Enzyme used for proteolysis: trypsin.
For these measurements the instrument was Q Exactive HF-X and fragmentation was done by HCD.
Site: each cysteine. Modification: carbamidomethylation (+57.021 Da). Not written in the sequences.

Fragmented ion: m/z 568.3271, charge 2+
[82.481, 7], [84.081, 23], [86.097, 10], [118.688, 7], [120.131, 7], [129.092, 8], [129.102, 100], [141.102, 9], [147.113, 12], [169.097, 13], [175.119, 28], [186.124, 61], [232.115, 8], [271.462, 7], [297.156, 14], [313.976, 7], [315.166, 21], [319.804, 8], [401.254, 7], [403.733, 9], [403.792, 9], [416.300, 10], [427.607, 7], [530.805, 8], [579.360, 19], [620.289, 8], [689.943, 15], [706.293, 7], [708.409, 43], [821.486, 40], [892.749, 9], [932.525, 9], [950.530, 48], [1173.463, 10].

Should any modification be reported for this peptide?
No, none to report.

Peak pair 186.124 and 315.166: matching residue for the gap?
They sit 129.042 apart, and that matches glutamate (E) (residue mass 129.043).

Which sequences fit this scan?
GKEIEYLKR - confident, 99%

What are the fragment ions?
imm(K-17) 84.08, imm(L/I) 86.10, b2-17 169.10, y1 175.12, b2 186.12, b3-18 297.16, b3 315.17, y3 416.30, y8-18^2 530.81, y4 579.36, y5 708.41, y6 821.49, y7-18 932.53, y7 950.53

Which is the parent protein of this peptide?
Synaptonemal complex protein ZIP1 (ZIP1, P31111), residues 300 to 308.

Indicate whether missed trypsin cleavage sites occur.
Cleavage was missed after K2 and K8, for a total of 2.

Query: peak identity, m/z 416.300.
m/z 416.300 is y3: the last 3 residues (LKR), charge 1+.

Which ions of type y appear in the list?
y1, y3, y4, y5, y6 and y7.